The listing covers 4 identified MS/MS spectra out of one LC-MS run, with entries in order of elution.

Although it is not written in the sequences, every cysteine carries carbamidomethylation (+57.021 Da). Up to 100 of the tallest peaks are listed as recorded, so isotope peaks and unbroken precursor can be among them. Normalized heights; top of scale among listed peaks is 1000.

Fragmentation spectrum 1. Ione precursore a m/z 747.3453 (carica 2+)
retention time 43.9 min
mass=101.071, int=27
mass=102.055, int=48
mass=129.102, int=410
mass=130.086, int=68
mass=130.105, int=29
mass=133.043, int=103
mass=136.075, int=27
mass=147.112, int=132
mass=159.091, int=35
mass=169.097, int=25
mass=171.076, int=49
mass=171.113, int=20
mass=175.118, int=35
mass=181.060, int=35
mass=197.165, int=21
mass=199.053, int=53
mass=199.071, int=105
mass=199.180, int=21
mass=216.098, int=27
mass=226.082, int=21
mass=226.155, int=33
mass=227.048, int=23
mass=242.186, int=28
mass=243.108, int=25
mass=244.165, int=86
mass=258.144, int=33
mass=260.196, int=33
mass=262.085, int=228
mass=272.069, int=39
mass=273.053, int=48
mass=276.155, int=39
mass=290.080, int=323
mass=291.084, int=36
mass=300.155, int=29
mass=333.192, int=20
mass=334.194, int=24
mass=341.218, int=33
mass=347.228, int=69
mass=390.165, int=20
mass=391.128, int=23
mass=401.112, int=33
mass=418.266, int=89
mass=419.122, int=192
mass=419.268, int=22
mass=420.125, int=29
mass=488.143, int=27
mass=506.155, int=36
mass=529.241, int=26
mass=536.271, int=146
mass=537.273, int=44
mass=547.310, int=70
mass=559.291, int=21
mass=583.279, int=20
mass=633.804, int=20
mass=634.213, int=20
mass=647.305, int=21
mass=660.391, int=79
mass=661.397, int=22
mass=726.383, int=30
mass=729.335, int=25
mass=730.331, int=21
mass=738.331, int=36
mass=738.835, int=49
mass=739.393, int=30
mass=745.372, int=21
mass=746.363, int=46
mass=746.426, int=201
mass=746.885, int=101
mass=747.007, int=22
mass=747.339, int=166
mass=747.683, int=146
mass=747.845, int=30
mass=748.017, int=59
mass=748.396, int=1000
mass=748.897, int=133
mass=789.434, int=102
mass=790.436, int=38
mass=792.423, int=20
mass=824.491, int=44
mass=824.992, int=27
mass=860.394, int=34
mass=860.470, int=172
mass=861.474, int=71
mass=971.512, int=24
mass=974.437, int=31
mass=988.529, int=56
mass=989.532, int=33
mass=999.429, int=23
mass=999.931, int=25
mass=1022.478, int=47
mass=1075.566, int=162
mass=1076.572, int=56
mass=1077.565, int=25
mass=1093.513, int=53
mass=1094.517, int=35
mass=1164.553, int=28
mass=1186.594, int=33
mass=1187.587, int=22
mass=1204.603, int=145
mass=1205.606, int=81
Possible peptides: {"CEESQAELEASLK": "99%"}
Formula: C60H100N16O26S | Monoisotopic mass: 1492.6715 Da | Error: +3.0 ppm | Backbone bonds with an ion: 11 of 12 | Source protein: Myosin-3 (MYH3, P11055) | Taxon: Homo sapiens
Assigned peaks:
ion	m/z
y1	147.112
y2	260.196
y3	347.228
y4	418.266
y5	547.310
y6	660.391
y7	789.434
y8	860.470
y9	988.529
y10	1075.566
y11	1204.603
b2	290.080
b3	419.122
b4	506.155
b5	634.213
y1-H2O	129.102
y1-NH3	130.086
y2-H2O	242.186
y11-H2O	1186.594
b2-H2O	272.069
b3-H2O	401.112
b4-H2O	488.143
a1	133.043
a2	262.085
a3	391.128
parent-H2O^2	738.331
parent-NH3^2	738.835
parent^2	747.339
internal SQ	216.098
Imm-Q	101.071
Imm-E	102.055
y1-H2O isotope	130.105
b2 isotope	291.084
y4 isotope	419.268
b3 isotope	420.125
y6 isotope	661.397
parent^2 isotope	747.845
y7 isotope	790.436
y8 isotope	861.474
y9 isotope	989.532
y10 isotope	1076.572
y11-H2O isotope	1187.587
y11 isotope	1205.606

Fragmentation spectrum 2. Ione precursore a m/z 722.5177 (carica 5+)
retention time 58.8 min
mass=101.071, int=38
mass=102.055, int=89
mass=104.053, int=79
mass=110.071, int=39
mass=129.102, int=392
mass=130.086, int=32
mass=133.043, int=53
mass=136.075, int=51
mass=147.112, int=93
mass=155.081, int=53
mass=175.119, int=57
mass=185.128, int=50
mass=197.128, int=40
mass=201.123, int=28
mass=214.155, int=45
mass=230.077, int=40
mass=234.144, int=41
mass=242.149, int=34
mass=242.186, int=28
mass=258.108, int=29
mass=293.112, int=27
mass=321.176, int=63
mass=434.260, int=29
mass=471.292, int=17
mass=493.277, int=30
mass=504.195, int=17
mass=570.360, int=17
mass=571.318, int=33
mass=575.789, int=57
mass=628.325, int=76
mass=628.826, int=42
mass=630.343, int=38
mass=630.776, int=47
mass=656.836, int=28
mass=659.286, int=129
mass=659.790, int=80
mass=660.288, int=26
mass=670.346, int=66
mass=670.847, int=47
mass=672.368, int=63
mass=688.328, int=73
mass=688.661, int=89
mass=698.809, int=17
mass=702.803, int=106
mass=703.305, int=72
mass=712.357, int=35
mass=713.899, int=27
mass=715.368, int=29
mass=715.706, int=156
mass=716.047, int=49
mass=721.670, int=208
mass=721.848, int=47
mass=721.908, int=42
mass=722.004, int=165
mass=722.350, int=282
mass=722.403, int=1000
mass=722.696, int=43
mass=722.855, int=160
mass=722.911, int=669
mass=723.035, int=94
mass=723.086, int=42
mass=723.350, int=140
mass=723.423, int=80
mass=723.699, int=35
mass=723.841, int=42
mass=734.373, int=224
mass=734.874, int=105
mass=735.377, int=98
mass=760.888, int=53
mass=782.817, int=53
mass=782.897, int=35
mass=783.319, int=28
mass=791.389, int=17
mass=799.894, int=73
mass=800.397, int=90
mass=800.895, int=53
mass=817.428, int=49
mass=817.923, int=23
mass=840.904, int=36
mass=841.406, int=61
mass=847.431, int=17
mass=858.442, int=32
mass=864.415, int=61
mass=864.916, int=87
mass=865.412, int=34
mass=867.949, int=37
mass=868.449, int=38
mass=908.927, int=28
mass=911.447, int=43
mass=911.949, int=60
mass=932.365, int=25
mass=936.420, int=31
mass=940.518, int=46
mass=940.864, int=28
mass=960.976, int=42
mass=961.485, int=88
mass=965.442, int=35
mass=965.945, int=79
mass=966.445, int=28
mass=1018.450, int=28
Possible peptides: {"KIALESEGRPEEQMESDNCSGGDDDWTHLSSK isolated at M+1": "90%"}
Formula: C146H227N43O60S2 | Monoisotopic mass: 3606.5475 Da | Backbone bonds with an ion: 17 of 31 | Source protein: Sequestosome-1 (SQSTM1, Q13501) | Taxon: Homo sapiens
Assigned peaks:
ion	m/z
y1	147.112
y2	234.144
y3	321.176
y4	434.260
y5	571.318
y6	672.368
y7	858.442
y11^2	630.776
y12^2	659.286
y13^2	702.803
y14^2	782.817
y17^2	940.864
b2	242.186
b12^2	670.346
b13^2	734.373
b14^2	799.894
b15^2	864.415
b17^2	965.442
y1-H2O	129.102
y1-NH3	130.086
internal GGD	230.077
Imm-Q	101.071
Imm-E	102.055
Imm-M	104.053
Imm-H	110.071
Imm-C(cam)	133.043
y12^2 isotope	659.790
y12^2 2nd isotope	660.288
b12^2 isotope	670.847
y13^2 isotope	703.305
b13^2 isotope	734.874
b13^2 2nd isotope	735.377
y14^2 isotope	783.319
b14^2 isotope	800.397
b14^2 2nd isotope	800.895
b15^2 isotope	864.916
b15^2 2nd isotope	865.412
b17^2 isotope	965.945
b17^2 2nd isotope	966.445

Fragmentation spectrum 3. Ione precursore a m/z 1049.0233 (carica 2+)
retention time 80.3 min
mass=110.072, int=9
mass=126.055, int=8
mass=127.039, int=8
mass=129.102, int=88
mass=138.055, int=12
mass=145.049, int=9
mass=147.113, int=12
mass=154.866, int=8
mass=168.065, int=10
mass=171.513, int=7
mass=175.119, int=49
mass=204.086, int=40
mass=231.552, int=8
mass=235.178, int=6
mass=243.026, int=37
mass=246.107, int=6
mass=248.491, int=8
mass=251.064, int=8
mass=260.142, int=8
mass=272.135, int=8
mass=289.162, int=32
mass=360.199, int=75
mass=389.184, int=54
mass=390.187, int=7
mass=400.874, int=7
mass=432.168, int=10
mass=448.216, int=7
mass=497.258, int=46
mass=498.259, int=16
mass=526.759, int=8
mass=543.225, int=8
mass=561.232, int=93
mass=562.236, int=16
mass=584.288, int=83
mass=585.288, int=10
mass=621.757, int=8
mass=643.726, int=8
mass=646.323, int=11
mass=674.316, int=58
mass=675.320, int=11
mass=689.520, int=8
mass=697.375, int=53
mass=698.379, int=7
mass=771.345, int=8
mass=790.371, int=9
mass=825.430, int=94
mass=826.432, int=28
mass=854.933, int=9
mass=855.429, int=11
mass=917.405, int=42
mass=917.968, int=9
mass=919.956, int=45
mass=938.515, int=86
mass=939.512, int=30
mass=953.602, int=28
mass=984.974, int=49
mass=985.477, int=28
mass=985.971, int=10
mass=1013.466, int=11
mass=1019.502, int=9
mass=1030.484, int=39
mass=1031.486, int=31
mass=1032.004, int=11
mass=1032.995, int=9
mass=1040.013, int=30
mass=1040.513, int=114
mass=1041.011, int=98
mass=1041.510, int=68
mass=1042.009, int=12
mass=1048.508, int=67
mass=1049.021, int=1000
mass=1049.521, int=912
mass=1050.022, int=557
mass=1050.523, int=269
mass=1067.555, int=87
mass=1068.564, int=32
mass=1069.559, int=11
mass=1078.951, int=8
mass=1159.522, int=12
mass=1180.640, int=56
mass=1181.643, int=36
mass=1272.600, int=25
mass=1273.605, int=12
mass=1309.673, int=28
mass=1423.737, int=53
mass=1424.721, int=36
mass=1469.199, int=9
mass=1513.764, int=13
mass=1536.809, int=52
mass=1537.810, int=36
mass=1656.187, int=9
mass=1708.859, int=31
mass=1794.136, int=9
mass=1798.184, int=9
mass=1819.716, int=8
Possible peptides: {"KMEGDLNEIEIQLSHANR": "99%"}
Formula: C87H145N27O31S | Monoisotopic mass: 2096.0321 Da | Error: -0.0 ppm | Backbone bonds with an ion: 16 of 17 | Source protein: Myosin-3 (MYH3, P11055) | Taxon: Homo sapiens
Assigned peaks:
ion	m/z
y1	175.119
y2	289.162
y3	360.199
y4	497.258
y5	584.288
y6	697.375
y7	825.430
y8	938.515
y9	1067.555
y10	1180.640
y11	1309.673
y12	1423.737
y13	1536.809
y15	1708.859
y15^2	854.933
y17^2	984.974
b2	260.142
b3	389.184
b5	561.232
b6	674.316
b8	917.405
b9	1030.484
b10	1159.522
b11	1272.600
b13	1513.764
y2-NH3	272.135
b5-H2O	543.225
b9-NH3	1013.466
a6	646.323
parent-H2O^2	1040.013
parent-NH3^2	1040.513
parent^2	1049.021
Imm-H	110.072
b3 isotope	390.187
y4 isotope	498.259
b5 isotope	562.236
y5 isotope	585.288
b6 isotope	675.320
y6 isotope	698.379
y7 isotope	826.432
y15^2 isotope	855.429
y8 isotope	939.512
y17^2 isotope	985.477
y17^2 2nd isotope	985.971
b9 isotope	1031.486
parent-NH3^2 isotope	1041.011
parent-NH3^2 2nd isotope	1041.510
parent-NH3^2 3rd isotope	1042.009
parent^2 isotope	1049.521
parent^2 2nd isotope	1050.022
parent^2 3rd isotope	1050.523
y9 isotope	1068.564
y9 2nd isotope	1069.559
y10 isotope	1181.643
b11 isotope	1273.605
y13 isotope	1537.810

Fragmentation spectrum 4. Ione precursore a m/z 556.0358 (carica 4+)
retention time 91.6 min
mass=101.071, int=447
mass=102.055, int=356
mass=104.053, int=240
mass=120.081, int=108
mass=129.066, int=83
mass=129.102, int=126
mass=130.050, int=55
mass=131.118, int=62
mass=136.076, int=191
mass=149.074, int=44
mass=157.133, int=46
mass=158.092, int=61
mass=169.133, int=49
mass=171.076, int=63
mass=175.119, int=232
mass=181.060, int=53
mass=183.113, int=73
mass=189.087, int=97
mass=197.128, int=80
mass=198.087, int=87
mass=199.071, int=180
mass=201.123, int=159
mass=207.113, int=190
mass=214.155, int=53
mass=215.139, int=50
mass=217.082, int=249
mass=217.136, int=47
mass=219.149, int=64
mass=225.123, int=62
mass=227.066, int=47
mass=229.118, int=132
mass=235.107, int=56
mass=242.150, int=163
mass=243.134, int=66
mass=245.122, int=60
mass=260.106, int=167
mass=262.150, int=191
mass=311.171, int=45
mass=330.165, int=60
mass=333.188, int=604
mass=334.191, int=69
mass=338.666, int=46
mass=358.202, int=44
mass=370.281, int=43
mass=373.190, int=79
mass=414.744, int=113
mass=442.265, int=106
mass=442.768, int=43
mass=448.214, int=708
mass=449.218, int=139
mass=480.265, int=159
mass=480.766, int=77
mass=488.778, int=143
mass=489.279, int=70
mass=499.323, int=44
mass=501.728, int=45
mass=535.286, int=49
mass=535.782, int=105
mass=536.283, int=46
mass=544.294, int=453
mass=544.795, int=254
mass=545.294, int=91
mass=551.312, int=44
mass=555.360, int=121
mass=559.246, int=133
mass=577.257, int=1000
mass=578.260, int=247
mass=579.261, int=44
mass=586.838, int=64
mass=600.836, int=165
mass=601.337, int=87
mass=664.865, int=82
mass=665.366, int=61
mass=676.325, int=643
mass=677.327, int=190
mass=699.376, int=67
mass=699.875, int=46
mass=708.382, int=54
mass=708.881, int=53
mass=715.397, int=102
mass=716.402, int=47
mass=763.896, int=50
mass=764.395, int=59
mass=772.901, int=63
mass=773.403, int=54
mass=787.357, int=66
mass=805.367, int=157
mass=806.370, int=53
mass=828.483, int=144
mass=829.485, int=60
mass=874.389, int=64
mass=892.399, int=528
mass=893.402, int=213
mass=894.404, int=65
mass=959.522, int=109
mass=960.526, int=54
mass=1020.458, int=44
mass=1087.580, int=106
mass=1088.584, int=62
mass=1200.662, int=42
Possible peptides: {"KKLETDLMQLQSEVEDASR isolated at M+1": "90%"}
Formula: C92H158N26O35S | Monoisotopic mass: 2219.1104 Da | Backbone bonds with an ion: 16 of 18 | Source protein: Myosin-3 (MYH3, P11055) | Taxon: Homo sapiens
Assigned peaks:
ion	m/z
y1	175.119
y2	262.150
y3	333.188
y4	448.214
y5	577.257
y6	676.325
y6^2	338.666
y7	805.367
y8	892.399
y9	1020.458
b2^2	129.102
b3	370.281
b4	499.323
b6	715.397
b6^2	358.202
b7	828.483
b7^2	414.744
b8	959.522
b8^2	480.265
b9	1087.580
b9^2	544.294
b10	1200.662
b10^2	600.836
b11^2	664.865
b12^2	708.382
b13^2	772.901
y1-NH3	158.092
y2-NH3	245.122
y5-H2O	559.246
y7-H2O	787.357
y8-H2O	874.389
y9-H2O^2	501.728
b9-H2O^2	535.286
b9-NH3^2	535.782
b12-H2O^2	699.376
b13-H2O^2	763.896
b13-NH3^2	764.395
internal TD-CO	189.087
internal TD-H2O	199.071
internal DL-CO	201.123
internal QL-CO	214.155
internal LE-CO	215.139
internal TD	217.082
internal LE-H2O	225.123
internal DL	229.118
internal QL	242.150
internal LE	243.134
internal MQ	260.106
internal TDL	330.165
internal LMQ	373.190
Imm-Q	101.071
Imm-E	102.055
Imm-M	104.053
y3 isotope	334.191
y4 isotope	449.218
b8^2 isotope	480.766
b9-NH3^2 isotope	536.283
b9^2 isotope	544.795
b9^2 2nd isotope	545.294
y5 isotope	578.260
y5 2nd isotope	579.261
b10^2 isotope	601.337
b11^2 isotope	665.366
y6 isotope	677.327
b12-H2O^2 isotope	699.875
b12^2 isotope	708.881
b6 isotope	716.402
b13^2 isotope	773.403
y7 isotope	806.370
b7 isotope	829.485
y8 isotope	893.402
y8 2nd isotope	894.404
b8 isotope	960.526
b9 isotope	1088.584

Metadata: The origin of the sample is Homo sapiens. Conditions of this sample: method: strong cation exchange fractionation; extract: strong cation exchange peptide fraction; fraction: SCX fraction 5. Protease: trypsin. Fragmentation used: HCD.